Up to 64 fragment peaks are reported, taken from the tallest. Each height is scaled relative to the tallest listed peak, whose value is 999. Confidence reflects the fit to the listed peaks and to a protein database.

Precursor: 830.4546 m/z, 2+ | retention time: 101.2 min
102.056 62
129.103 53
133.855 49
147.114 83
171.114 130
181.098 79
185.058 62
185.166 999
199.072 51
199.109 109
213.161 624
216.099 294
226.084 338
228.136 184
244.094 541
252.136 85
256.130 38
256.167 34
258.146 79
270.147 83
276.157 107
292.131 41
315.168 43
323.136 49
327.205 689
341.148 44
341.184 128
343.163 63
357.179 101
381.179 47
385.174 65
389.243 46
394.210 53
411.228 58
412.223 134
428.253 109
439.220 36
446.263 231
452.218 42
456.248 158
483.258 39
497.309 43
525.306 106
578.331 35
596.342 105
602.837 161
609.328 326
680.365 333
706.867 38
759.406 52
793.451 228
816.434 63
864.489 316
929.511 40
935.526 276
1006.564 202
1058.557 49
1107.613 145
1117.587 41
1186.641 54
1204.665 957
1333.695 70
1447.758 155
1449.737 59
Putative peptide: VINEPTAAALAYGLEK
Reliability: 0.99
Modified residues: none
Formula: C75H122N18O24
Calculated mass: 1658.8879 Da
Precursor mass error: +4.0 ppm
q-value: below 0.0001
Source protein: Heat shock protein SSC1, mitochondrial (SSC1, P83784)
Order taken from the database: V1-I2
Assigned peaks: 102.056 = immonium E, 129.103 = y1-H2O, 147.114 = y1, 171.114 = int GL, 181.098 = int PT-H2O, 185.166 = a2, 199.109 = int PT, 213.161 = b2, 216.099 = int NE-CO, 226.084 = int NE-H2O, 228.136 = int IN, 244.094 = int NE, 252.136 = int PTA-H2O, 256.167 = int AAL, 258.146 = y2-H2O, 270.147 = int PTA, 276.157 = y2, 292.131 = int AYG, 315.168 = int TAAA, 323.136 = int NEP-H2O, 327.205 = b3, 341.148 = int NEP, 341.184 = int PTAA, 357.179 = int INE, 389.243 = y3, 412.223 = int PTAAA, 428.253 = y4-H2O, 439.220 = b4-NH3, 446.263 = y4, 456.248 = b4, 525.306 = int PTAAAL, 602.837 = y12^2, 609.328 = y5, 680.365 = y6, 793.451 = y7, 864.489 = y8, 935.526 = y9, 1006.564 = y10, 1107.613 = y11, 1204.665 = y12, 1447.758 = y14

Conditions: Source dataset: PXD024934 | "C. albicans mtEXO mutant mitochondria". The analysed material came from Candida albicans. Experimental condition: material: isolated mitochondria; extract: FASP trypsin digest. The protein sample was treated with trypsin for digestion. The spectra come from LTQ Orbitrap Elite, and fragmentation was by HCD.